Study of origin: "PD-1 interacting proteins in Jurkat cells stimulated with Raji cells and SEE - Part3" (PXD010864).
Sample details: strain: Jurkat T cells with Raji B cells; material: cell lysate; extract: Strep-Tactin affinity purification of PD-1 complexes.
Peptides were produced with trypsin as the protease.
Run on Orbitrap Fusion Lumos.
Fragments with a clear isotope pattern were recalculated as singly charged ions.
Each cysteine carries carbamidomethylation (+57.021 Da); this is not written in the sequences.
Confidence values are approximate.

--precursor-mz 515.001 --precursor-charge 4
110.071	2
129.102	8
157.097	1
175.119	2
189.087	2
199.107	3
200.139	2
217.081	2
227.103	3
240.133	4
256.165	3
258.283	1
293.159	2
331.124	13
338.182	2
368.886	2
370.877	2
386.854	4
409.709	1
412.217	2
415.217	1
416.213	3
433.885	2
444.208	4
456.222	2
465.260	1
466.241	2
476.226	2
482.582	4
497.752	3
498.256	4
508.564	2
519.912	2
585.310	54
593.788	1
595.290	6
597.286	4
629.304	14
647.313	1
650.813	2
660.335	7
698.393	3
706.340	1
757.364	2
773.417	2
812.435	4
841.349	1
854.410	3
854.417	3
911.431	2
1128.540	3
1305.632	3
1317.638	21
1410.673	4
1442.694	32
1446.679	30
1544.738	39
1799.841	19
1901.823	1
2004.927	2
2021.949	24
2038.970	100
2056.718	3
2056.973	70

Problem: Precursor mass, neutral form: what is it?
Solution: Neutral mass = 4 × (m/z − 1.00728) = 2055.975 Da.

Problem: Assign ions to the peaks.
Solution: 2056.973 precursor, 1442.694 y11, 1799.841 y14, 629.304 y4, 1410.673 b12-H2O, 597.286 b5-H2O, 240.133 b2-H2O, 1128.540 b9-H2O, 854.417 y6, 1305.632 y10, 175.119 y1, 650.813 b11 2+, 466.241 y3, 338.182 y2, 456.222 y7 2+, 911.431 y7, 110.071 immonium H, 757.364 y5, 519.912 y12 3+, 706.340 b12-NH3 2+

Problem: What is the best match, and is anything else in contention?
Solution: EKLEDHKEHGPQYQYR (prob. 99%)

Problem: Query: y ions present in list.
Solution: y1, y2, y3, y4, y5, y6, y7, y10, y11, y12 and y14.

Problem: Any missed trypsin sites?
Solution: Missed cleavages: 2; C-terminal to K2 and K7.

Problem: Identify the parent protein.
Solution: Signal-induced proliferation-associated 1-like protein 3 (SIPA1L3, O60292), residues 533 to 548.

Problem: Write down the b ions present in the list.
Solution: b11.